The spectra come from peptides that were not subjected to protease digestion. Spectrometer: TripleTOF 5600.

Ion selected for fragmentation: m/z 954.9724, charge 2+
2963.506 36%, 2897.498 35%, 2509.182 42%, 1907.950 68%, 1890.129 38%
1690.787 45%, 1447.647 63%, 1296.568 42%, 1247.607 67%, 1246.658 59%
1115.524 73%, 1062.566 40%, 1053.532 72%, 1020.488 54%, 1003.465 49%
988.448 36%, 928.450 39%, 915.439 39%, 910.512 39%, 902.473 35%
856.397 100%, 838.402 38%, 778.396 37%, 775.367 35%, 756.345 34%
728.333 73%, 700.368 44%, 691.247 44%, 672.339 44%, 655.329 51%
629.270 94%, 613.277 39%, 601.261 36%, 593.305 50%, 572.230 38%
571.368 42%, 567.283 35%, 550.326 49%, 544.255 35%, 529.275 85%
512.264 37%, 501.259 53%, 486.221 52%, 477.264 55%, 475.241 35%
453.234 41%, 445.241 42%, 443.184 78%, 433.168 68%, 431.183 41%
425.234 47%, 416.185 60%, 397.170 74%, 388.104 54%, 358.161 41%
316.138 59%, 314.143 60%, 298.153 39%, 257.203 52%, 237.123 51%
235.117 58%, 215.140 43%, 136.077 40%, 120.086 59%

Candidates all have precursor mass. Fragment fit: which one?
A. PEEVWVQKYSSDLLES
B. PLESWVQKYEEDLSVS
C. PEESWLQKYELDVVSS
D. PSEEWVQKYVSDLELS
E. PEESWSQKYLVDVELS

D - PSEEWVQKYVSDLELS. Matched b and y ion counts: 2 for A, 2 for B, 3 for C, 9 for D and 4 for E.

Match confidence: very high
Assignments: Imm-Y (136.077), b3 (314.143), int(DLE) (358.161), b4 (443.184), int(EEWV) (544.255), b5 (629.270), b6 (728.333), b7-H2O (838.402), b7 (856.397), b15²⁺ (902.473), y9 (1053.532), b10 (1246.658), b14 (1690.787)